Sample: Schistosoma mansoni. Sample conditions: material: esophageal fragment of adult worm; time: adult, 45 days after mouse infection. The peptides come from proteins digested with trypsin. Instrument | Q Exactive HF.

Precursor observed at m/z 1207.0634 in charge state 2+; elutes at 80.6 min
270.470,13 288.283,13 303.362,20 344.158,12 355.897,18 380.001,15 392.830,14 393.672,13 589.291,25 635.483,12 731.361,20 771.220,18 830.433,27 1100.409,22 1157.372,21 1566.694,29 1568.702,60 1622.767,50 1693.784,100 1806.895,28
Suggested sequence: SASDM(+15.99)VLADDNFSTIVAAVEEGR
P(correct): 90%
Modified residues: oxidation on M5
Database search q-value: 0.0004
From protein: Calcium-transporting ATPase (SMA1, Q27779)
Protein's organism: Schistosoma mansoni
Observed mass: 2412.112 Da
What each peak is: {"y3-NH3": 344.158, "y5": 589.291, "y7": 731.361, "y8": 830.433, "y15": 1622.767, "y16": 1693.784, "y17": 1806.895}